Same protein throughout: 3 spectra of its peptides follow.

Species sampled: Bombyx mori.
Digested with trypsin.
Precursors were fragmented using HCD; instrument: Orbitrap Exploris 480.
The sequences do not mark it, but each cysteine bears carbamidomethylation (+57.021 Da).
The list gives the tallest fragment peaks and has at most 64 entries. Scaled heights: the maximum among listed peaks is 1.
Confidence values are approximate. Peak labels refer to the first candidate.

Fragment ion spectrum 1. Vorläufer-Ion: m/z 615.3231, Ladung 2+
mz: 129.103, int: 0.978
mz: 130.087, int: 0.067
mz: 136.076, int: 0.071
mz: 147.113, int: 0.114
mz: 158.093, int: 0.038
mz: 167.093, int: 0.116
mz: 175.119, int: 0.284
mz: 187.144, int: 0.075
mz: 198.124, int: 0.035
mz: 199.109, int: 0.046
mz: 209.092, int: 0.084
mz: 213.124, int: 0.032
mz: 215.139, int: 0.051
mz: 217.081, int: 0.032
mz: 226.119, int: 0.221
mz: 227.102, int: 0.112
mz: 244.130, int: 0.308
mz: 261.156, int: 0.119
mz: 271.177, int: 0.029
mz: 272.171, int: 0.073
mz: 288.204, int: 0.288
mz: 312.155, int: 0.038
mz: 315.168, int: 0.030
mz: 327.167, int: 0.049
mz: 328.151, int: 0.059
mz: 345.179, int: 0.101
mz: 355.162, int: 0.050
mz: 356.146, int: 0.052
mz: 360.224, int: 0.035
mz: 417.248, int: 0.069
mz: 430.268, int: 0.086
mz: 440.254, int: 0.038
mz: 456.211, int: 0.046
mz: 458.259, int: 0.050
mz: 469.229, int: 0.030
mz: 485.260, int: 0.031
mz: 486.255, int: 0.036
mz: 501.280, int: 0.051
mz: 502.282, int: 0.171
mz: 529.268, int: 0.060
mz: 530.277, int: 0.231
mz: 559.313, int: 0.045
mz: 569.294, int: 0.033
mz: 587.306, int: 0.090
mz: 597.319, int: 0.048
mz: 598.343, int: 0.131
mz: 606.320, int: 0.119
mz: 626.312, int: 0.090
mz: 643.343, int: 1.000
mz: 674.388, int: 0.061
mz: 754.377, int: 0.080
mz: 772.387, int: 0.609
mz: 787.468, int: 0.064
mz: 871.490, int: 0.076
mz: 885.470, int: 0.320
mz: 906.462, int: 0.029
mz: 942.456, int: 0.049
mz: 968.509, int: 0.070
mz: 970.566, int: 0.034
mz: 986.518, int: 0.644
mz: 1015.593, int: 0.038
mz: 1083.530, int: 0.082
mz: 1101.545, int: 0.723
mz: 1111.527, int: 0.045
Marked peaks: y1 = 175.119 | y2 = 288.204 | y3 = 417.248 | y5 = 643.343 | y6 = 772.387 | y7 = 885.470 | y8 = 986.518 | y9 = 1101.545 | b2 = 244.130 | b3 = 345.179 | b4 = 458.259 | b5 = 587.306 | y1-NH3 = 158.093 | y2-NH3 = 271.177 | y4-NH3 = 529.268 | y5-NH3 = 626.312 | y6-H2O = 754.377 | y8-H2O = 968.509 | y9-H2O = 1083.530 | b2-H2O = 226.119 | b2-NH3 = 227.102 | b3-H2O = 327.167 | b3-NH3 = 328.151 | b4-H2O = 440.254 | b5-H2O = 569.294 | a4 = 430.268 | a5 = 559.313 | precursor-H2O²⁺ = 606.320 | internal TI-CO = 187.144 | internal TI = 215.139 | internal DT = 217.081 | internal EPE = 356.146 | internal IEPE = 469.229
Peptide call: KDTIEPEELR
Match probability: 99%
Probable co-eluting peptide: KSEVITNVVNK, charge 2, m/z 615.86; its peaks: y1 = 147.113 | y2 = 261.156 | y3 = 360.224 | y6 = 674.388 | y7 = 787.468 | b8 = 871.490 | b9 = 970.566

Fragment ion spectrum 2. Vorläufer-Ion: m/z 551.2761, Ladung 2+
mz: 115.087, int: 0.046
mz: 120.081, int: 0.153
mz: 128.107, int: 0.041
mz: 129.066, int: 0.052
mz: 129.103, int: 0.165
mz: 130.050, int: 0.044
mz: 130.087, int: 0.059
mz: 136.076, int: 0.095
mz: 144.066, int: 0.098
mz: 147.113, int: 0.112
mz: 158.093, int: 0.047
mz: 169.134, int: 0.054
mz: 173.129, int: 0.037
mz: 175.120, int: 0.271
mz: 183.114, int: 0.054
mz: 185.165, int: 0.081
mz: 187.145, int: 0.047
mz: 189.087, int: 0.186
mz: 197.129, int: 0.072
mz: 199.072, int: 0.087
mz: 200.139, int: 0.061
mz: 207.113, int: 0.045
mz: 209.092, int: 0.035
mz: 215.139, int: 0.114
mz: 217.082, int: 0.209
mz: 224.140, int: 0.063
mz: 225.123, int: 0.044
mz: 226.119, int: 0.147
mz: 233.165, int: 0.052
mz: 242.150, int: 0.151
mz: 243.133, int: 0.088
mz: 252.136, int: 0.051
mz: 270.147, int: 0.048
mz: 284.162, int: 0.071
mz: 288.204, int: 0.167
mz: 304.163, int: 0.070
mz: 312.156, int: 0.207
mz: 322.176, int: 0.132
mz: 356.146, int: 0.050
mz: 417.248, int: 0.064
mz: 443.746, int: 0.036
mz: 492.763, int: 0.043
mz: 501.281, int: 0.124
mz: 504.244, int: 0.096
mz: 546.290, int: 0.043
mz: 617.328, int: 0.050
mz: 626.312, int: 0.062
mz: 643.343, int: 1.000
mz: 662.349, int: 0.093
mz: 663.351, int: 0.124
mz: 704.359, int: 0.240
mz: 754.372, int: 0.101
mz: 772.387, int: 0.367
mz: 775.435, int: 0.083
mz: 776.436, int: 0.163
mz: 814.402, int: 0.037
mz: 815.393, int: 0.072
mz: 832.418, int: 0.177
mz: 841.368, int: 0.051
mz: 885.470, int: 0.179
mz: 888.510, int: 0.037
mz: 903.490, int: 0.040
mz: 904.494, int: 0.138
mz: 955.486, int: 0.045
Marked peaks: y1 = 175.120 | y2 = 288.204 | y3 = 417.248 | y4 = 546.290 | y5 = 643.343 | y5²⁺ = 322.176 | y6 = 772.387 | y7 = 885.470 | b2 = 217.082 | y1-NH3 = 158.093 | y5-NH3 = 626.312 | y6-H2O = 754.372 | b2-H2O = 199.072 | b3-H2O = 312.156 | a2 = 189.087 | internal TI-CO = 187.145 | internal TI-H2O = 197.129 | internal TI = 215.139 | internal IE-H2O = 225.123 | internal IE = 243.133 | internal EPE = 356.146
Peptide call: DTIEPEELR
Match probability: 99%

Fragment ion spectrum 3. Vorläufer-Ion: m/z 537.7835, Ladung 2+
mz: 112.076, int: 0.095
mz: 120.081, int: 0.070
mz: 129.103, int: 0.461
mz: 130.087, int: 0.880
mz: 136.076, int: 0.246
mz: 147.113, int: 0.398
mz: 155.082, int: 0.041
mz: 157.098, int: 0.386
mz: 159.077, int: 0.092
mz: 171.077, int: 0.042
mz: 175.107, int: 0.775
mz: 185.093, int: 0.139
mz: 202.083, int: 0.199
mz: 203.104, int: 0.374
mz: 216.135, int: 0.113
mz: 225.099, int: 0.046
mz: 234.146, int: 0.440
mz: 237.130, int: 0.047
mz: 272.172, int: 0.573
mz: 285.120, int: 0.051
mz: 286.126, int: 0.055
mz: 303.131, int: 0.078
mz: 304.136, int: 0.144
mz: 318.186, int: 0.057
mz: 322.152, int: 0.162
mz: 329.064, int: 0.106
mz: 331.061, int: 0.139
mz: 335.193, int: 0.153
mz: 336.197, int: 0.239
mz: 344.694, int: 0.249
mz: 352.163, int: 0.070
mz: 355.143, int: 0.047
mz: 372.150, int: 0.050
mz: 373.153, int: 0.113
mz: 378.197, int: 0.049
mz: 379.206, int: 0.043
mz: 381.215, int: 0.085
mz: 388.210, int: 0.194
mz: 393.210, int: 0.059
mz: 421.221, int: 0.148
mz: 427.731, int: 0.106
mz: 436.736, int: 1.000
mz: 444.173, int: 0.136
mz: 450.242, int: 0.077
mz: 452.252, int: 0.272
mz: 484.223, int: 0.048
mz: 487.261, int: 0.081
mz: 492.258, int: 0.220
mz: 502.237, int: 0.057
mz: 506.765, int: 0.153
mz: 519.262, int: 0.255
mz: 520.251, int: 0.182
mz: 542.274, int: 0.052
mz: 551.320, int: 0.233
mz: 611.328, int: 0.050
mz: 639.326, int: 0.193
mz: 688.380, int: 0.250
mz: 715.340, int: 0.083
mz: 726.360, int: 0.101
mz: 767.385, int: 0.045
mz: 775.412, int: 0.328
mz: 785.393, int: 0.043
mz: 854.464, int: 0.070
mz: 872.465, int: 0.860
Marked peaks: y1 = 147.113 | y2 = 234.146 | y3 = 381.215 | y4 = 452.252 | y5 = 551.320 | y6 = 688.380 | y6²⁺ = 344.694 | y7 = 775.412 | y7²⁺ = 388.210 | y8 = 872.465 | y8²⁺ = 436.736 | y9²⁺ = 487.261 | b2 = 203.104 | y1-H2O = 129.103 | y1-NH3 = 130.087 | y2-H2O = 216.135 | y7-H2O²⁺ = 379.206 | y8-H2O²⁺ = 427.731 | b2-H2O = 185.093 | a2 = 175.107 | internal SH = 225.099 | internal PSH = 322.152 | internal PSHV = 421.221 | internal PSHVA = 492.258 | internal PSHVAF = 639.326 | immonium F = 120.081
Peptide call: TTPSHVAFSK
Match probability: 99%

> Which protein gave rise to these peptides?
Heat shock protein 70-5 (101742213, I6XKQ0).

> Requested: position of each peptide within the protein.
TTPSHVAFSK (92-101), KDTIEPEELR (632-641), DTIEPEELR (633-641).

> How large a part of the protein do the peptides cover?
The protein has 690 residues and they cover 20 of them (3%).